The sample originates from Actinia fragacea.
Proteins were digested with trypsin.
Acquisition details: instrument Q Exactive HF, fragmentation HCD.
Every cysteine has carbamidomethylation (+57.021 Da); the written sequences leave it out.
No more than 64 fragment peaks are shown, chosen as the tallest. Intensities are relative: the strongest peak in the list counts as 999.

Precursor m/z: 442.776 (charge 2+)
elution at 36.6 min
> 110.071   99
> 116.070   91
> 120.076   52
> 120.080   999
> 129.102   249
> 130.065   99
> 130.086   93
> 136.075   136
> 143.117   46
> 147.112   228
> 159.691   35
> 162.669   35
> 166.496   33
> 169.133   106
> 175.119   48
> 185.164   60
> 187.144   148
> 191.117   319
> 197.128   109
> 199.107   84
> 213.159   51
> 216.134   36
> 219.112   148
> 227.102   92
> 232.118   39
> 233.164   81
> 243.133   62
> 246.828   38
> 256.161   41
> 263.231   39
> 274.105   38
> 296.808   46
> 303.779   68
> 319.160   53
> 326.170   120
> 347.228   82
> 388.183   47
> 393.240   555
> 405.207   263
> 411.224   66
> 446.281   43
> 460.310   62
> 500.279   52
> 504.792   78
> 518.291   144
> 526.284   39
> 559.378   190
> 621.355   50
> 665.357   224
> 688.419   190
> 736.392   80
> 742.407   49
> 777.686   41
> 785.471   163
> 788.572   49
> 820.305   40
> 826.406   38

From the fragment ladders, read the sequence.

The precursor, m/z 442.776 with charge state 2+, has neutral mass 883.537 Da.

y fragments, read from the C-terminus, starting with one water and one proton (19.018):
y1 147.112: +128.094 = K
y3 347.228: +200.116 = tentatively L/I + S, or T + V, order unknown
y4 460.310: +113.082 = L/I
y5 559.378: +99.068 = V
y6 688.419: +129.041 = E
y7 785.471: +97.052 = P
Going from the last y ion to the whole peptide (MH+): 99.07 = V

With a proton (1.007) as the starting point, the b ladder from the N-terminus reads:
b2 197.128: +196.121 = tentatively P + V, order unknown
b3 326.170: +129.042 = E

Partial sequence: VPEVL[gap 200.116]K. Any L could be I.

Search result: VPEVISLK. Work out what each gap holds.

200.116 Da is SL, whose residues add up to 200.116.
Calculated mass 883.538 Da; observed 883.537 Da.

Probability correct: 99%
Labelled peaks: y7++ = 393.240, y1-H2O = 129.102, y1 = 147.112, y6 = 688.419, y5 = 559.378, y7 = 785.471, b3 = 326.170, b2 = 197.128, a2 = 169.133, y1-NH3 = 130.086, y3 = 347.228, y4 = 460.310, PEVIS internal = 526.284